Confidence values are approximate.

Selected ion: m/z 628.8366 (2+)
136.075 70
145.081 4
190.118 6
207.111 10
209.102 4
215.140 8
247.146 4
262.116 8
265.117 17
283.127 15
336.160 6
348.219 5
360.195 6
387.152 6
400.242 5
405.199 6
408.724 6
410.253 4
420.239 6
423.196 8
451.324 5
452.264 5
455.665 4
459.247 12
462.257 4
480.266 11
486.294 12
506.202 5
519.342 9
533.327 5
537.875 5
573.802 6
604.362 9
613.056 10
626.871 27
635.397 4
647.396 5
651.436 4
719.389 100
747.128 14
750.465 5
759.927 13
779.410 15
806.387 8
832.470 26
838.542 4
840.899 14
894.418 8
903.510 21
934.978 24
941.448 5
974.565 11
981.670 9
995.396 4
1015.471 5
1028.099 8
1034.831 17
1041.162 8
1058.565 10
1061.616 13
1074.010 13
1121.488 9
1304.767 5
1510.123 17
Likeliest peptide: [TMTpro]-DLADLAAYT 0.99
Bond coverage: 7 of 8; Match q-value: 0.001; Source protein: Laminin subunit alpha-5 (LAMA5, O15230); Protein positions: 2752-2760; Measured neutral mass: 1255.659 Da; Specificity: one end was not made by the enzyme
Annotated peaks: 283.13 y2, 420.24 b1, 533.33 b2, 604.36 b3, 719.39 b4, 832.47 b5, 903.51 b6, 974.57 b7, 265.12 y2-H2O, 336.16 y3-H2O, 136.08 imm. Y

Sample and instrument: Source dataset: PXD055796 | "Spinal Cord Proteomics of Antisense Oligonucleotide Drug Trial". Source organism: Homo sapiens. Post-mortem spinal cord tissue from C9orf72 ALS patients treated with the antisense oligonucleotide BIIB078, untreated C9orf72 ALS cases and controls was profiled by global proteomics to assess target engagement and proteome changes. Samples were TMT-multiplexed in two batches, each fractionated offline by high-pH reversed-phase chromatography. Sample conditions: run type: fraction series; material: spinal cord tissue; extract: high-pH reversed-phase peptide fraction; fraction: 60. The protease here was trypsin. Recorded with HCD fragmentation (instrument: Orbitrap Astral).